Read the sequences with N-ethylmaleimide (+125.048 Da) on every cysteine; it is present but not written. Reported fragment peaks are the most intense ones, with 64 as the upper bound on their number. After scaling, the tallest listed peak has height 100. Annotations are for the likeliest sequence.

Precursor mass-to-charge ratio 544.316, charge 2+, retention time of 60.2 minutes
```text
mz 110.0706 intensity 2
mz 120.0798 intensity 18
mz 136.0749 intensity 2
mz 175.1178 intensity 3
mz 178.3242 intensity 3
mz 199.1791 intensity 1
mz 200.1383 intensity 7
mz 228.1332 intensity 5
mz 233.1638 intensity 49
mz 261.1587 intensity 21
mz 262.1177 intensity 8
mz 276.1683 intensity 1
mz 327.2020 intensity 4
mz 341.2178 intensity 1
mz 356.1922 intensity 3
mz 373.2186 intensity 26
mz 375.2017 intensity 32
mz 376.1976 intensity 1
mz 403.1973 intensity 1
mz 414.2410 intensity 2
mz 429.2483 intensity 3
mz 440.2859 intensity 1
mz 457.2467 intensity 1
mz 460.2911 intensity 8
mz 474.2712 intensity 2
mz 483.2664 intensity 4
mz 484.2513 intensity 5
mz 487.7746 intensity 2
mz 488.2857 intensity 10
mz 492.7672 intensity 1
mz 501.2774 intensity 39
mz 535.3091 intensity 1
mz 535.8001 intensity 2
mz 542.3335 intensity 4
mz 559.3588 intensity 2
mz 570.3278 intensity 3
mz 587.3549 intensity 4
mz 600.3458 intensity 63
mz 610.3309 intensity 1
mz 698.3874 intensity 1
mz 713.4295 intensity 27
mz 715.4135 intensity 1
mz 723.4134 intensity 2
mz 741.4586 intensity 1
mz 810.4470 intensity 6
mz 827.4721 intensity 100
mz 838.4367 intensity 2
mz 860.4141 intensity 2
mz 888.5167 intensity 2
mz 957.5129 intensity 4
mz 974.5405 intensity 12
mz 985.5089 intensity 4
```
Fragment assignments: y1 (175.1178); y2 (276.1683); y3 (373.2186); y4 (501.2774); y5 (600.3458); y6 (713.4295); y7 (827.4721); y7++ (414.2410); y8 (974.5405); y8++ (487.7746); b2 (261.1587); b3 (375.2017); b4 (488.2857); b5 (587.3549); b6 (715.4135); y3-NH3 (356.1922); y4-H2O (483.2664); y4-NH3 (484.2513); y7-NH3 (810.4470); y8-NH3 (957.5129); b5-NH3 (570.3278); b6-NH3 (698.3874); a2 (233.1638); a4 (460.2911); a5 (559.3588); precursor-H2O++ (535.3091); precursor-NH3++ (535.8001); internal NL-CO (200.1383); internal NL (228.1332); internal FN (262.1177); internal NLV (327.2020); internal LVQ (341.2178); internal FNLV (474.2712); imm F (120.0798)
Rank 1: LFNLVQPTR, 99%
Mods: none; Formula: C50H82N14O13; Matched intensity: 93%; Backbone bonds with an ion: 8 of 8; Observed mass: 1086.617 Da; Order not fixed by the main ion series: none

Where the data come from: Organisms in this study: Yarrowia lipolytica and Rhodotorula toruloides. Peptides were produced with trypsin as the protease. Peptide fragmentation: HCD.